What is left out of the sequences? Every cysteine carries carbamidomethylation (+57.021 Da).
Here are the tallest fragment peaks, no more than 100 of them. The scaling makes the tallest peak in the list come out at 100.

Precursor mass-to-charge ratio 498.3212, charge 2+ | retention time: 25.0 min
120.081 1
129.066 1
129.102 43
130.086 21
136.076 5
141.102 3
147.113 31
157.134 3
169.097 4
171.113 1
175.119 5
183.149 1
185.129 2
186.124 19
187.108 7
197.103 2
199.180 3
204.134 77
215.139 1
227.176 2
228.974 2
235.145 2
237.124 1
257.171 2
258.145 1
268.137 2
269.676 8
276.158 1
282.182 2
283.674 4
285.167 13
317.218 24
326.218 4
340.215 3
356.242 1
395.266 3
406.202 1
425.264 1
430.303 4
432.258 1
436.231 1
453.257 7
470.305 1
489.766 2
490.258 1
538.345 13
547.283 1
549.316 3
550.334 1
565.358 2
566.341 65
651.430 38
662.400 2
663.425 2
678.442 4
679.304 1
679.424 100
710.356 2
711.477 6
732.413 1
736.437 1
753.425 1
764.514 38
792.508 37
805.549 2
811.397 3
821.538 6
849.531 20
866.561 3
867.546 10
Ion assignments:
| m/z | ion |
|---|---|
| 147.11 | y1 |
| 204.13 | y2 |
| 317.22 | y3 |
| 430.30 | y4 |
| 711.48 | y7 |
| 356.24 | y7++ |
| 129.07 | b2 |
| 285.17 | b3 |
| 453.26 | b5 |
| 566.34 | b6 |
| 283.67 | b6++ |
| 679.42 | b7 |
| 340.22 | b7++ |
| 792.51 | b8 |
| 849.53 | b9 |
| 129.10 | y1-H2O |
| 130.09 | y1-NH3 |
| 186.12 | y2-H2O |
| 187.11 | y2-NH3 |
| 268.14 | b3-NH3 |
| 436.23 | b5-NH3 |
| 549.32 | b6-NH3 |
| 662.40 | b7-NH3 |
| 257.17 | a3 |
| 425.26 | a5 |
| 538.35 | a6 |
| 651.43 | a7 |
| 764.51 | a8 |
| 821.54 | a9 |
| 141.10 | PA-CO internal |
| 157.13 | AI-CO internal |
| 169.10 | PA internal |
| 171.11 | IG internal |
| 185.13 | AI internal |
| 199.18 | II-CO internal |
| 227.18 | II internal |
| 282.18 | PAI internal |
| 395.27 | PAII internal |
Suggested sequence: AGRPAIIIGK
Certainty: 99%
Modifications: none; Matched intensity: 89%; Backbone bonds with an ion: 7 of 9; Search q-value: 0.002; Precursor neutral mass: 994.628 Da; Order not shown by the fragments: A1-G2, P4-A5

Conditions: Sample details: organism: Metallosphaera javensis; material: whole cells; treatment: none (host monoculture). Proteins were proteolysed with trypsin. The mass spectrometer used was Orbitrap Exploris 480, with HCD as the fragmentation method.